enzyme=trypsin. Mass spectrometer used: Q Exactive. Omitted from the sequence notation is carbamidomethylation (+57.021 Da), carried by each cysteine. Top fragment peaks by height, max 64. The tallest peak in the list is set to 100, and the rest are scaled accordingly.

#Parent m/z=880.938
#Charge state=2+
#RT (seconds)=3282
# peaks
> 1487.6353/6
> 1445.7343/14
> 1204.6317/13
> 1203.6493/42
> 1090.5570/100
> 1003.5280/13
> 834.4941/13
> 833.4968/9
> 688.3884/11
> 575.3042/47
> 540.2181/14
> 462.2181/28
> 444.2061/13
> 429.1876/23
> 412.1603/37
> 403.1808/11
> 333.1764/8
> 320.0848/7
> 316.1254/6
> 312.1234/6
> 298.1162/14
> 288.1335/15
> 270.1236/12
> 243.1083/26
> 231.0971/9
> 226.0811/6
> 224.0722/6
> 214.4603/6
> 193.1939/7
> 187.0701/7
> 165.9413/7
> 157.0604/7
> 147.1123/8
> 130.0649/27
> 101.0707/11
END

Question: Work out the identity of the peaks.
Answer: Imm-Q (101.07), y1 (147.11), int EG (187.07), int NQ (243.11), a2 (288.13), b2-H2O (298.12), b2 (316.13), y3 (333.18), int LSSD (403.18), b3-H2O (412.16), int WNQ (429.19), y4-H2O (444.21), y4 (462.22), b4-H2O (540.22), y5 (575.30), y6 (688.39), y9 (1003.53), y10 (1090.56), y11 (1203.65), y13 (1445.73)

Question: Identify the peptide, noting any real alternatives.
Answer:
- EWNQLSSDLIIEGEK - 0.99

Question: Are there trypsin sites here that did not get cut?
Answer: The peptide contains none.

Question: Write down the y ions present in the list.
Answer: y1, y3, y4, y5, y6, y9, y10, y11 and y13.

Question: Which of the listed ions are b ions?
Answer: b2.

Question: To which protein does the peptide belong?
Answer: Peptidoglycan-binding protein (BKP66_15005, A0AAP7TB27), residues 52 to 66; number of other genes with the same peptide: 1.